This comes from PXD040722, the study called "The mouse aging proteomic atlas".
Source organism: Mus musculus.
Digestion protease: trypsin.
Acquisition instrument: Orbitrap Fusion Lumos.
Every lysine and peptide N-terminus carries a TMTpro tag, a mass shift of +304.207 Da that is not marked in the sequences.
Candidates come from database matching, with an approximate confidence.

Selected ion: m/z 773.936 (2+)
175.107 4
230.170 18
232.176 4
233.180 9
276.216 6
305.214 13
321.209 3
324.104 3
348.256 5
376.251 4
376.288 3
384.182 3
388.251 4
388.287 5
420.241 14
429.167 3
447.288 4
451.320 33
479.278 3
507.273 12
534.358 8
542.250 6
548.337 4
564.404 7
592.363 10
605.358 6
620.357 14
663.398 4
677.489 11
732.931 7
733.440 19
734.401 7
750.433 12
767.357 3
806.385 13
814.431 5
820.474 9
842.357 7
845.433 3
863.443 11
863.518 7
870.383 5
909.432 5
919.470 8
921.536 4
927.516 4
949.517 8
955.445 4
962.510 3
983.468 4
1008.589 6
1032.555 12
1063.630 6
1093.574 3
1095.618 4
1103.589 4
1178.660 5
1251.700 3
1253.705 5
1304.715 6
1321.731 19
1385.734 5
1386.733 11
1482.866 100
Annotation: 305.214: whole tag; 420.241: b1; 451.320: y1; 479.278: a2; 507.273: b2; 534.358: y2-CH4SO; 592.363: a3; 620.357: b3; 663.398: y3-CH4SO; 733.440: b4; 750.433: y4-CH4SO; 814.431: y4; 820.474: b5; 863.518: y5-CH4SO; 927.516: y5; 949.517: b6; 1032.555: b7-CH4SO; 1063.630: y7-CH4SO
Proposed peptides:
- DSILSEM[Oxidation]K (very high)
Matched intensity: 34% | Bond coverage: 7 of 7 | Source protein: Structural maintenance of chromosomes protein 3 (Smc3, Q9CW03) | Location: 733-740 | Taxon: Mus musculus